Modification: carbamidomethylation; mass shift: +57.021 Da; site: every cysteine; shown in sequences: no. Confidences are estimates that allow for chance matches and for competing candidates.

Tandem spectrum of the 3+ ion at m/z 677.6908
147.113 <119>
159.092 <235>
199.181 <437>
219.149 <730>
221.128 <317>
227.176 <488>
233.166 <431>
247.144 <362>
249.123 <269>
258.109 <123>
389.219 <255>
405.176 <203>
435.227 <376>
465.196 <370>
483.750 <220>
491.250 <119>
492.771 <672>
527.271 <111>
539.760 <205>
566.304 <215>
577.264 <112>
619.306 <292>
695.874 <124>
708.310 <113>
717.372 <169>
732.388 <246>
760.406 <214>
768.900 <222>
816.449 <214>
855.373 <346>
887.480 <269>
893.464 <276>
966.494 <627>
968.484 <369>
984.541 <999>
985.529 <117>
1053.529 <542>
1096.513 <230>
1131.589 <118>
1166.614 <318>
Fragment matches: 147.113 y1 +K, 491.250 y5, 619.306 y6 +Q, 732.388 y7 +L, 435.227 y8^2 +H, 966.494 y9 +P, 483.750 y9^2, 1053.529 y10 +S, 527.271 y10^2, 1166.614 y11 +L, 768.900 y14^2 +EQL, 247.144 b2 +VF, 695.874 y13-NH3^2, 219.149 a2, 258.109 internal GEA, 405.176 internal FEQ
Best hit: VFTFEQLLSPHLQGEASK (99%)
Calculated mass: 2030.0473 Da; Precursor mass error: +1.6 ppm; Intensity explained: 39%; Cleavages seen: 10 of 17; Protein match: Protein Niban 1 (NIBAN1, Q9BZQ8); Residues: 451-468; Precursor neutral mass: 2030.051 Da

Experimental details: Sample: Homo sapiens. Sample conditions: material: peripheral blood mononuclear cell nuclear extract; treatment: none (nuclear proteome); extract: nuclear extract, FASP digest; method: label-free, SAX fractionation; fraction: SAX pH 5. Fragmentation used: HCD.